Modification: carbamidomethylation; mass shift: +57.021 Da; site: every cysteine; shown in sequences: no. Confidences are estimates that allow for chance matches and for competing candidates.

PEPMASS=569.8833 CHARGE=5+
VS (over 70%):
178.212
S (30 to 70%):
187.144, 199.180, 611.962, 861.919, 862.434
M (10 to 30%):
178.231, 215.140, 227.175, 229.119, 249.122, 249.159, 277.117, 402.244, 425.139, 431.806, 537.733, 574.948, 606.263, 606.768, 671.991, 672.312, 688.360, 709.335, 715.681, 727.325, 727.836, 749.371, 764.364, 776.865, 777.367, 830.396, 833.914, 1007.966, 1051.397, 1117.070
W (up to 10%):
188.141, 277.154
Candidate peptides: {"LLLDTFEYQGLVK[+114.0429]HTGGCHCGAVR": "90%"}
Theoretical neutral mass: 2844.3800 Da
Precursor error: +0.1 ppm
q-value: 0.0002
Organism: Homo sapiens
Measured neutral mass: 2844.380 Da
Residues the ladder does not order: L3-E7, Y8-Q9, G10-L11, T15-C20, G21-R24
Peak identities: a2 = 199.180 | y15^2+ = 861.919 | y15^3+ = 574.948 | b2 = 227.175 | y13^2+ isotope = 777.367 | y10^2+ = 537.733 | y12^2+ = 727.325 | y11^2+ isotope = 606.768 | y17^3+ = 671.991 | y13^2+ = 776.865 | y11^2+ = 606.263 | y4 = 402.244

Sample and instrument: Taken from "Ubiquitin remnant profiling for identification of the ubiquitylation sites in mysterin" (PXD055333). Sample species: Homo sapiens. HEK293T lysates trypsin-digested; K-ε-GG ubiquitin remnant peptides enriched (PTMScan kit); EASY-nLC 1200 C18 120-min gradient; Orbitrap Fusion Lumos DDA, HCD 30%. Enzyme used for proteolysis: trypsin. Instrument: Orbitrap Fusion Lumos (fragmentation by HCD).